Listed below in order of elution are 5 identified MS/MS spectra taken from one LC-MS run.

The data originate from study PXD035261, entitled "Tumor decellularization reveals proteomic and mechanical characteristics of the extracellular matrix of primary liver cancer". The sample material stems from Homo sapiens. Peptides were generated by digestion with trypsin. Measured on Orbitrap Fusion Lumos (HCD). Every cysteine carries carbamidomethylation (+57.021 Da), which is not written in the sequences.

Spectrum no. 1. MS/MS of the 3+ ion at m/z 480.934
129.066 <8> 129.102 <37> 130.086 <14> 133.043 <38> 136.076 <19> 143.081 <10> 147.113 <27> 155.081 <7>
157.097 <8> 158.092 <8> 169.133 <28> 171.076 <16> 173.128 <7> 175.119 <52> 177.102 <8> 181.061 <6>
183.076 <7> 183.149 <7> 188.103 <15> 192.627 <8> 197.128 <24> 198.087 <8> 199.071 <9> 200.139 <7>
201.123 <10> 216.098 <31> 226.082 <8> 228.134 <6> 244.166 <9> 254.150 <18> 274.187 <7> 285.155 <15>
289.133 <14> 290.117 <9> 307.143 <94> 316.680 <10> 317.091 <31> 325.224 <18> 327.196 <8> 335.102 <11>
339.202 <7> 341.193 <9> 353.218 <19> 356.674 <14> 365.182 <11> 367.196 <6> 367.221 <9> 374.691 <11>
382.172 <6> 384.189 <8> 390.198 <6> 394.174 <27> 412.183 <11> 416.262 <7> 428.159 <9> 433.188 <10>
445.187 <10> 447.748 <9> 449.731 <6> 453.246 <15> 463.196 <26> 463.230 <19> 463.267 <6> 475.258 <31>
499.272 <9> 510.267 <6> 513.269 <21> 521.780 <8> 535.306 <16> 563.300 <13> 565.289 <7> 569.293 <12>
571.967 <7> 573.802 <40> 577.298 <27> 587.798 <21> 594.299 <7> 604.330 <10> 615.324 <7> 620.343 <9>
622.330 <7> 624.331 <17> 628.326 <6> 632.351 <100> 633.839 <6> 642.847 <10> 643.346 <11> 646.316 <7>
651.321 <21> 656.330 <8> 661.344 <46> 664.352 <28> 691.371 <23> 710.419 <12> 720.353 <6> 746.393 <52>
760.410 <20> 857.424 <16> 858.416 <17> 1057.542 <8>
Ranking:
* RARPAEVGGMQLR	near certain, 99%
Theoretical neutral mass: 1439.7780 Da | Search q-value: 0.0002 | Protein: Deoxyuridine 5'-triphosphate nucleotidohydrolase, mitochondrial (DUT, P33316) | Organism: Homo sapiens
Peak assignments: 158.09 [y1-17], 175.12 [y1], 192.63 [b3^2], 341.19 [b6^2], 367.22 [b3-17], 416.26 [y3], 447.75 [b9^2], 475.26 [prec-17^3], 513.27 [b10^2], 535.31 [b5-17], 577.30 [b11^2], 633.84 [b12^2], 642.85 [y12^2], 643.35 [y12^2 iso1], 661.34 [y6], 664.35 [b6-17], 760.41 [y7], 1057.54 [y10]

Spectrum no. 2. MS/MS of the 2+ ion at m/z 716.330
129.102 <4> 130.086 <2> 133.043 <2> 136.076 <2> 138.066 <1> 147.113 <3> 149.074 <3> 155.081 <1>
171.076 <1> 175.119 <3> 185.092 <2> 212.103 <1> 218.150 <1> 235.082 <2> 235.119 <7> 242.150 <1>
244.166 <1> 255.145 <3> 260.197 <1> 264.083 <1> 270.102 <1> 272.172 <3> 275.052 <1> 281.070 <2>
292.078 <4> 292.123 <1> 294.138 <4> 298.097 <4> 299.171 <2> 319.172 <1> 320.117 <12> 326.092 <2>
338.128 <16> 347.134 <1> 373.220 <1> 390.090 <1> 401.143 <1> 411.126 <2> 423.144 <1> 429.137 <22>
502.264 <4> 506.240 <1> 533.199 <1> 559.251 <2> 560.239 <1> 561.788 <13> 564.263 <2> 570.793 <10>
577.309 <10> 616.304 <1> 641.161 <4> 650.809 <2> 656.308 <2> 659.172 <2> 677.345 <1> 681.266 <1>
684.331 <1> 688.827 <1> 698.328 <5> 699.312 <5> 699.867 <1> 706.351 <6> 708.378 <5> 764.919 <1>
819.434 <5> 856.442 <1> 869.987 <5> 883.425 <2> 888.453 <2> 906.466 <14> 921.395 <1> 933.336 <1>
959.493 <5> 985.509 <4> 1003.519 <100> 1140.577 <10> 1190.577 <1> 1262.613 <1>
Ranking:
* MCHPSIEGFTPR	near certain, 99%
Theoretical neutral mass: 1430.6435 Da | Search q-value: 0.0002 | Protein: Carbamoyl-phosphate synthase [ammonia], mitochondrial (CPS1, P31327) | Organism: Homo sapiens
Peak assignments: 133.04 [imm. C(cam)], 175.12 [y1], 185.09 [internal PS], 235.12 [internal HP], 255.15 [y2-17], 264.08 [a2], 270.10 [internal CH-28], 272.17 [y2], 292.08 [b2], 298.10 [internal CH], 373.22 [y3], 401.14 [a3], 411.13 [b3-18], 429.14 [b3], 502.26 [y9^2], 561.79 [y10-18^2], 570.79 [y10^2], 577.31 [y5], 650.81 [y11^2], 706.35 [y6], 819.43 [y7], 888.45 [y8-18], 906.47 [y8], 985.51 [y9-18], 1003.52 [y9], 1140.58 [y10]

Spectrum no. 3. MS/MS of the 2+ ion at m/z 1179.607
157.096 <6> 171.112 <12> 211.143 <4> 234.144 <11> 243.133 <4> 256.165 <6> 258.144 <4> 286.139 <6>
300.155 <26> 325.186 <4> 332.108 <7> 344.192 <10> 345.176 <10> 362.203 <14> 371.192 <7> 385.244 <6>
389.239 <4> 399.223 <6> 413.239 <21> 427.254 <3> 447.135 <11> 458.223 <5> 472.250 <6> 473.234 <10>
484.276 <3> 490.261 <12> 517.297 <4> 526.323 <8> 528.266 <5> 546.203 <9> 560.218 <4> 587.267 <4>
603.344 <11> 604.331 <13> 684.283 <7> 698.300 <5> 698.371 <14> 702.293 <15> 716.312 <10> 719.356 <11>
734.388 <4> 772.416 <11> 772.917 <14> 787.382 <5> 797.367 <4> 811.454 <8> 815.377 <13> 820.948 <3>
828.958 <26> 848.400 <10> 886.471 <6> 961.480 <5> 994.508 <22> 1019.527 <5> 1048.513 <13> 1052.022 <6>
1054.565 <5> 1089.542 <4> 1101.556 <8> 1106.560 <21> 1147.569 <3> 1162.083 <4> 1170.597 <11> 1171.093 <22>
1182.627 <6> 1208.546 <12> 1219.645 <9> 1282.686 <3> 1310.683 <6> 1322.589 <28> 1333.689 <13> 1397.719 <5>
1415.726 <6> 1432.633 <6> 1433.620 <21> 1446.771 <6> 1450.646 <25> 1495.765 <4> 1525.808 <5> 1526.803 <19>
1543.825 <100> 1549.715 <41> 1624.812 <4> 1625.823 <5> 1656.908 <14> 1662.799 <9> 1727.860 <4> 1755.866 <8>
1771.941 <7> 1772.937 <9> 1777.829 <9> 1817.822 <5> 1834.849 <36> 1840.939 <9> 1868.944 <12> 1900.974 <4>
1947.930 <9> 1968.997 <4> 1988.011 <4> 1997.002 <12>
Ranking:
* GVVDSEDLPLNISREMLQQSK	near certain, 99%
Theoretical neutral mass: 2357.1897 Da | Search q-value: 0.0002
Peak assignments: 157.10 [b2], 211.14 [internal LP], 234.14 [y2], 256.17 [b3], 325.19 [internal PLN], 332.11 [internal DSE], 344.19 [y3-18], 345.18 [y3-17], 362.20 [y3], 371.19 [b4], 447.14 [internal DSED], 458.22 [b5], 472.25 [y4-18], 473.23 [y4-17], 490.26 [y4], 587.27 [b6], 603.34 [y5], 684.28 [b7-18], 702.29 [b7], 734.39 [y6], 772.42 [y13^2], 772.92 [y13^2 iso1], 787.38 [a8], 797.37 [b8-18], 815.38 [b8], 828.96 [y14^2], 886.47 [y15^2], 994.51 [y17^2], 1019.53 [y8], 1052.02 [y18^2], 1089.54 [y9-17], 1101.56 [y19^2], 1106.56 [y9], 1170.60 [prec-18^2], 1171.09 [prec-17^2], 1219.65 [y10], 1333.69 [y11], 1446.77 [y12], 1495.77 [b14], 1525.81 [y13-18], 1526.80 [y13-17], 1543.83 [y13], 1624.81 [b15], 1625.82 [b15 iso1], 1656.91 [y14], 1727.86 [a16], 1755.87 [b16], 1771.94 [y15], 1772.94 [y15 iso1], 1840.94 [a17], 1868.94 [b17], 1900.97 [y16], 1969.00 [a18], 1988.01 [y17], 1997.00 [b18]
Another precursor seems to contribute: AVELLGDIVQNCSLEDSQIEK, charge 2, m/z 1180.59; its peaks: 171.11 [b2], 300.16 [b3], 389.24 [y3], 413.24 [b4], 517.30 [y4], 526.32 [b5], 604.33 [y5], 698.37 [b7], 719.36 [y6], 811.45 [b8], 848.40 [y7], 961.48 [y8], 1048.51 [y9], 1208.55 [y10], 1322.59 [y11], 1450.65 [y12], 1549.72 [y13], 1662.80 [y14], 1777.83 [y15], 1834.85 [y16], 1947.93 [y17]

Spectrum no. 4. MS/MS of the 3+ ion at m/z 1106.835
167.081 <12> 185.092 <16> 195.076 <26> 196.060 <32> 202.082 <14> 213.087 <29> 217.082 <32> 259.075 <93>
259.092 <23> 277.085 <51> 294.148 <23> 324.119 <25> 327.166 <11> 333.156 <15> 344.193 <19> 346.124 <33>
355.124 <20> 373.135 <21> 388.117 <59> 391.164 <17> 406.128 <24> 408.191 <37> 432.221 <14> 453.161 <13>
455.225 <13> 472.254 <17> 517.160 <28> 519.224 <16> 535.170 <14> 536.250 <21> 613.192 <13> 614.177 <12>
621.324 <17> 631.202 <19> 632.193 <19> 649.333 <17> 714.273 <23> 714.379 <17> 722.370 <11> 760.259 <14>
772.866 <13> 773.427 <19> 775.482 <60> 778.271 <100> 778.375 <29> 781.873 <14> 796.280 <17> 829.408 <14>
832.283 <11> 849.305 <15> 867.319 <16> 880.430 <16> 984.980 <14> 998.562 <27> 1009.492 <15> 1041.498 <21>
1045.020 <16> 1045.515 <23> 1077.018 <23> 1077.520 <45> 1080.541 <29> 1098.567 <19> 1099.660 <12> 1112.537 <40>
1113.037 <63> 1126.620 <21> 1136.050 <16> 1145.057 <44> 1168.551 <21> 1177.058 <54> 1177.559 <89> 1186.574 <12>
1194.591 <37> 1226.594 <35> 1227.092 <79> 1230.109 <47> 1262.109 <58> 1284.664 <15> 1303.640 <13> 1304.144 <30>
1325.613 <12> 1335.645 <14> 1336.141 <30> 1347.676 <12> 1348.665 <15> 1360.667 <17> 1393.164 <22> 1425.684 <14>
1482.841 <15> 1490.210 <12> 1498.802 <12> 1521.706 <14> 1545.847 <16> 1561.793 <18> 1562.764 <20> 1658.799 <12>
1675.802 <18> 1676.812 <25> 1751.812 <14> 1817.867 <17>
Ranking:
* EM(+15.99)EENFAVEAANYQDTIGRLQDEIQNM(+15.99)K	near certain, 99%
Theoretical neutral mass: 3317.4816 Da | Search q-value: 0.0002 | Protein: Vimentin (VIM, P08670) | Organism: Homo sapiens
Peak assignments: 213.09 [b2-64], 259.08 [b2-18], 277.09 [b2], 294.15 [y2], 333.16 [internal NFA], 344.19 [y3-64], 355.12 [internal EEN-18], 373.14 [internal EEN], 388.12 [b3-18], 391.16 [y3-17], 406.13 [b3], 408.19 [y3], 432.22 [internal NFAV], 472.25 [y4-64], 517.16 [b4-18], 519.22 [y4-17], 535.17 [b4], 536.25 [y4], 631.20 [b5-18], 649.33 [y5], 714.38 [y6-64], 722.37 [y12-17^2], 778.27 [b6-18], 778.38 [y6], 796.28 [b6], 829.41 [y7-64], 849.31 [b7-18], 867.32 [b7], 1041.50 [y17^2], 1045.02 [y18-64^2], 1045.52 [y18-64^2 iso1], 1077.02 [y18^2], 1077.52 [y18^2 iso1], 1080.54 [y19-64^2], 1112.54 [y19^2], 1113.04 [y19^2 iso1], 1145.06 [y20-64^2], 1168.55 [y20-17^2], 1177.06 [y20^2], 1177.56 [y20^2 iso1], 1194.59 [y21-64^2], 1226.59 [y21^2], 1227.09 [y21^2 iso1], 1230.11 [y22-64^2], 1262.11 [y22^2], 1303.64 [y23-64^2], 1304.14 [y23-64^2 iso1], 1335.65 [y23^2], 1336.14 [y23^2 iso1], 1347.68 [y11], 1521.71 [y26^2], 1561.79 [y13], 1676.81 [y14]

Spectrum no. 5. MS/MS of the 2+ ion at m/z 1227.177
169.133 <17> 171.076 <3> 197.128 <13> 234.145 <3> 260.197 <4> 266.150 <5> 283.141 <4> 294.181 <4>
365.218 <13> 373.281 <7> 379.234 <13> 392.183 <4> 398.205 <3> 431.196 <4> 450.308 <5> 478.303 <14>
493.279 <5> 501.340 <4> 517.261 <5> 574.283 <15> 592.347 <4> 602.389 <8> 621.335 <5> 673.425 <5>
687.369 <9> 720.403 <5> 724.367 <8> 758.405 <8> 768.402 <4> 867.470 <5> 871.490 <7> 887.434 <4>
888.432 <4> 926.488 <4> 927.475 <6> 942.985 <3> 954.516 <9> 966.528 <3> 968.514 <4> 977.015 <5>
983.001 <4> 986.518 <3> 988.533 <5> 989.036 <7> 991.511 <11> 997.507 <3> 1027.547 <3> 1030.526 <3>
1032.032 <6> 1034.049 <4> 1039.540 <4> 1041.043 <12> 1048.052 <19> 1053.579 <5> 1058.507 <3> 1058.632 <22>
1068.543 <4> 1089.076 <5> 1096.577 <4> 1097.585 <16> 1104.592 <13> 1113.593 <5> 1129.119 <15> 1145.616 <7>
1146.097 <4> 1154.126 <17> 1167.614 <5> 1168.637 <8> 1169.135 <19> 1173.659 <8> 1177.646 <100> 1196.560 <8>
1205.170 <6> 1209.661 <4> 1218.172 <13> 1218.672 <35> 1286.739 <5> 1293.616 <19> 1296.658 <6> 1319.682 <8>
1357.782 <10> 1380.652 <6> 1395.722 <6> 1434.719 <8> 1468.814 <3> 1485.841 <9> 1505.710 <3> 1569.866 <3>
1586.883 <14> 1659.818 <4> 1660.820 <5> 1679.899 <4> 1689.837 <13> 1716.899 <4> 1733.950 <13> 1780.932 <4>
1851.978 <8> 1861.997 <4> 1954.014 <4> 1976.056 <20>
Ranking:
* VPPAINQFTQALDRQTATQLLK	near certain, 99%
Theoretical neutral mass: 2452.3438 Da | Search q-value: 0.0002 | Protein: Large ribosomal subunit protein eL8 (RPL7A, P62424) | Organism: Homo sapiens
Peak assignments: 169.13 [a2], 197.13 [b2], 260.20 [y2], 266.15 [internal PPA], 294.18 [b3], 365.22 [b4], 373.28 [y3], 379.23 [internal PPAI], 450.31 [a5], 478.30 [b5], 493.28 [internal PPAIN], 501.34 [y4], 592.35 [b6], 602.39 [y5], 621.34 [internal PPAINQ], 673.43 [y6], 720.40 [b7], 867.47 [b8], 926.49 [b17^2], 968.51 [b9], 977.02 [b18^2], 988.53 [y17^2], 989.04 [y17^2 iso1], 1032.03 [b19-18^2], 1041.04 [b19^2], 1058.63 [y9], 1089.08 [b20-17^2], 1096.58 [b10], 1097.59 [b20^2], 1129.12 [y20^2], 1145.62 [b21-17^2], 1154.13 [b21^2], 1167.61 [b11], 1168.64 [y21-18^2], 1169.14 [y21-17^2], 1173.66 [y10], 1177.65 [y21^2], 1218.17 [prec-18^2], 1218.67 [prec-17^2], 1286.74 [y11], 1357.78 [y12], 1395.72 [b13], 1468.81 [y13-17], 1485.84 [y13], 1569.87 [y14-17], 1586.88 [y14], 1679.90 [b15], 1733.95 [y15], 1780.93 [b16], 1851.98 [b17], 1862.00 [y16], 1976.06 [y17]